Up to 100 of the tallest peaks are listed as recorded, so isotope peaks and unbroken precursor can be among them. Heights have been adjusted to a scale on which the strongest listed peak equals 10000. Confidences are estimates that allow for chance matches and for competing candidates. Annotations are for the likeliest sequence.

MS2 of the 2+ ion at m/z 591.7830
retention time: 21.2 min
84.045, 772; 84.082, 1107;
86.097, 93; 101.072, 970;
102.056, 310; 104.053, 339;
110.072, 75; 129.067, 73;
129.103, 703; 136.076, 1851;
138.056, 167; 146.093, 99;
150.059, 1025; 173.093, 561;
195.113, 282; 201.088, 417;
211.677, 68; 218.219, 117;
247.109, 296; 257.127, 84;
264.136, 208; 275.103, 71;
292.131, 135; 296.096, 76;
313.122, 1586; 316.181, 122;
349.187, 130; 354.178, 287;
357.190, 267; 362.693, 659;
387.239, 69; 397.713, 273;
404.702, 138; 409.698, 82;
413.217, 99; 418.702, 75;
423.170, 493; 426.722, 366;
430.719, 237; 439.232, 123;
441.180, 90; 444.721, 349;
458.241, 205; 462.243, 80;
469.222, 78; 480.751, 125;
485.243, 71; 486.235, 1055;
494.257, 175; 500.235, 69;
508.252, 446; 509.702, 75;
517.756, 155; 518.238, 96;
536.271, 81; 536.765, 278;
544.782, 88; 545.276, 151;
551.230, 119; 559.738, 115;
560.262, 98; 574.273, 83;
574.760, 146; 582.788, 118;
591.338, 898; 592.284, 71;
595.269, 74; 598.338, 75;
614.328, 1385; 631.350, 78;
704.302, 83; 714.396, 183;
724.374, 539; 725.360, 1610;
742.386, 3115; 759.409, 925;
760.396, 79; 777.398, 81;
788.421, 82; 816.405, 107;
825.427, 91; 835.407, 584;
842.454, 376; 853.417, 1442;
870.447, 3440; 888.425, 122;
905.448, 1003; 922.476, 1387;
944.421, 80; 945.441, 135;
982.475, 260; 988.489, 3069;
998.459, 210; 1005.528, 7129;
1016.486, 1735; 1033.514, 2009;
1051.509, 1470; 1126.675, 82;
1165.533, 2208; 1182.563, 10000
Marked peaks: 150.059 y1, 313.122 y2, 441.180 y3, 982.475 y7, 201.088 b2, 357.190 b3, 486.235 b4, 614.328 b5, 742.386 b6, 870.447 b7, 1033.514 b8, 423.170 y3-H2O, 551.230 y4-H2O, 724.374 b6-H2O, 725.360 b6-NH3, 362.693 b6-H2O++, 853.417 b7-NH3, 426.722 b7-H2O++, 1016.486 b8-NH3, 508.252 b8-H2O++, 173.093 a2, 714.396 a6, 842.454 a7, 1182.563 precursor, 84.045 imm(E-H2O), 84.082 imm(K-NH3), 101.072 imm(Q), 102.056 imm(E), 104.053 imm(M), 136.076 imm(Y)
Ranking:
  AEREKQQYM: very strong
PTMs: none
Bond coverage: 7 of 8
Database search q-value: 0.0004
Protein: SWI/SNF-related matrix-associated actin-dependent regulator of chromatin subfamily E member 1-related (HMG20B, Q9P0W2)
Observed mass: 1181.551 Da
Residues the ladder does not order: A1-E2

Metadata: Biological source: Homo sapiens. Experimental condition: extract: MHC class I immunoprecipitated peptides. The peptides were measured without protease digestion. The mass spectrometer used for acquisition was orbitrap.